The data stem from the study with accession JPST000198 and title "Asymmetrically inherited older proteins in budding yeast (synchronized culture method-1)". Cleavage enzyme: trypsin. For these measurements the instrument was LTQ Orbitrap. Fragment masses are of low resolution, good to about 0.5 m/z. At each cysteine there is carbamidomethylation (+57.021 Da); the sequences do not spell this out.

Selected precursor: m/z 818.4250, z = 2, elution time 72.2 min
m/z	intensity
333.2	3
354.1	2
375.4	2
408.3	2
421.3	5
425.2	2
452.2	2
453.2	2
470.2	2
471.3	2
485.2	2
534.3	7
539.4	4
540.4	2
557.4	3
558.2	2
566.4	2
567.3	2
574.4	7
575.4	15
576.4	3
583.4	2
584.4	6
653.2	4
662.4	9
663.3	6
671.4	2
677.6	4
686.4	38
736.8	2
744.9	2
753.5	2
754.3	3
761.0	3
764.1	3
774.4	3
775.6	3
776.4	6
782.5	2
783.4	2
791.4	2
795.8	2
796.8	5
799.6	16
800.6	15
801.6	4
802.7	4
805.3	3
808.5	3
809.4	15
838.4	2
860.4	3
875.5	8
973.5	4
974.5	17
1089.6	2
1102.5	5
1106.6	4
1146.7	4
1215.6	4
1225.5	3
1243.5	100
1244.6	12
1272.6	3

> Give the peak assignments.
421.3 y4
534.3 y5
776.4 y7
875.5 y8
974.5 y9
1146.7 y11
1243.5 y12
686.4 y13++
662.4 b6
860.4 b8
973.5 b9
1102.5 b10
1215.6 b11
1272.6 b12
375.4 b3-H2O
809.4 precursor-H2O++
1244.6 y12 isotope

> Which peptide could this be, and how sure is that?
YTKPGDVVLELGCGK (near certain, 99%)

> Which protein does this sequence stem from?
mRNA cap guanine-N(7) methyltransferase (ABD1, P32783), residues 161 to 175.

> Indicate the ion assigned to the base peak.
The identity of the m/z 1243.5 peak is y12: the last 12 residues (PGDVVLELGCGK), charge 1+.

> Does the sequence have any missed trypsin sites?
No missed cleavages.